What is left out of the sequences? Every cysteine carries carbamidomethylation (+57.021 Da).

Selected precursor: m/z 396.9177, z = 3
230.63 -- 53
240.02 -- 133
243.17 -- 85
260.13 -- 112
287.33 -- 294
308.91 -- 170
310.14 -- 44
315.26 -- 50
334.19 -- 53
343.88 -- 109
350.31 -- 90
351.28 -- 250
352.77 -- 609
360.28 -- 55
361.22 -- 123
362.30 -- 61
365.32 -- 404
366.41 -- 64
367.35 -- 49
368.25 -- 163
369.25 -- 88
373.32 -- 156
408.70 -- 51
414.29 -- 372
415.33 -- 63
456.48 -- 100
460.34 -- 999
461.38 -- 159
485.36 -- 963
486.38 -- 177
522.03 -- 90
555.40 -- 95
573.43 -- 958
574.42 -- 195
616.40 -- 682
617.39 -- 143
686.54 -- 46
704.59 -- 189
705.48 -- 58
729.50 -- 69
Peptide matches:
1. KSVVAMLSLLK, 0.99
Mods: none | Formula: C54H101N13O14S | Calculated monoisotopic mass: 1187.7312 Da | Error: +0.1 ppm | Bond coverage: 7 of 10 | Observed mass: 1187.731 Da | Order not fixed by the main ion series: K1-V3, L10-K11
Assignments: 260.13 [y2] | 373.32 [y3] | 460.34 [y4] | 230.63 [y4^2] | 573.43 [y5] | 704.59 [y6] | 352.77 [y6^2] | 315.26 [b3] | 414.29 [b4] | 485.36 [b5] | 616.40 [b6] | 308.91 [b6^2] | 729.50 [b7] | 365.32 [b7^2] | 408.70 [b8^2] | 555.40 [y5-H2O] | 686.54 [y6-H2O] | 343.88 [y6-H2O^2] | 456.48 [b9-H2O^2] | 243.17 [b5^2 or y2-NH3] | 287.33 [y5^2 or a3] | 522.03 [b10^2 or y10-H2O^2] | 415.33 [b4 isotope] | 461.38 [y4 isotope] | 486.38 [b5 isotope] | 574.42 [y5 isotope] | 617.39 [b6 isotope] | 705.48 [y6 isotope]

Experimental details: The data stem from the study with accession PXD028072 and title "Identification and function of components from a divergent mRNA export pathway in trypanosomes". The sample originates from Trypanosoma cruzi Dm28c. The sample: strain: Dm28c; treatment: pull-down bait TcSub2. The proteins had been digested by trypsin. Acquisition was done on LTQ Orbitrap XL ETD. Fragment m/z values are accurate only to about 0.5.